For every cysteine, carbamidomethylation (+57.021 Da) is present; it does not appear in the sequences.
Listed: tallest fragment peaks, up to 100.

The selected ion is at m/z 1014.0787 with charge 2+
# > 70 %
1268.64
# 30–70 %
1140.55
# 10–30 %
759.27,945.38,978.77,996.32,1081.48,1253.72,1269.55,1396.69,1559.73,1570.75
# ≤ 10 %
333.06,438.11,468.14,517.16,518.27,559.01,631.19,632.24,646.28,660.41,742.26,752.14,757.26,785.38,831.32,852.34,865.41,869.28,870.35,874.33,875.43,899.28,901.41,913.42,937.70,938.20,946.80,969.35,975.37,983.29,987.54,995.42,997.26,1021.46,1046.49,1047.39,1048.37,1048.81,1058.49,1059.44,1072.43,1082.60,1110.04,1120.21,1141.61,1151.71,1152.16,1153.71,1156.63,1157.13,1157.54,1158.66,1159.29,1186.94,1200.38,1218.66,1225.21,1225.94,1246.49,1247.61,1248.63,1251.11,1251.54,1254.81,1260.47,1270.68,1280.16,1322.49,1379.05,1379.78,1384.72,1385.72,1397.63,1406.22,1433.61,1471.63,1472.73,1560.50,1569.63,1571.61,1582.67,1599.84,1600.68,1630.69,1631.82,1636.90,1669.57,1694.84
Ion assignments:
mz,ion
333.06,y3
517.16,y5
646.28,y6
874.33,y8
945.38,y9
1058.49,y10
1268.64,y12
1396.69,y13
1559.73,y14
1630.69,y15
865.41,y16++
468.14,b5
631.19,b6
969.35,b9
1082.60,b10
1694.84,b16
759.27,y7 or b7
632.24,b6 iso1
1059.44,y10 iso1
1269.55,y12 iso1
1397.63,y13 iso1
1631.82,y15 iso1
Suggested sequence: LAIVAYQPILADLEALSAR (prob. 99%)
Modified residues: none
Precursor mass error: -1.7 ppm
Matched intensity: 39%
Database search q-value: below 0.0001
Measured neutral mass: 2026.143 Da
Stretches of unproven order: L1-I3, P8-I9, D12-L13, A15-L16, S17-R19

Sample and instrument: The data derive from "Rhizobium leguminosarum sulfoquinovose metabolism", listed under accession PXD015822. Material from Rhizobium cf. leguminosarum was analysed. Sample details: material: whole cell lysate; treatment: sulfoquinovose. The proteins were cleaved with trypsin. Instrument: LTQ Orbitrap Elite; fragmentation: CID. Fragment tolerance: 0.5 m/z.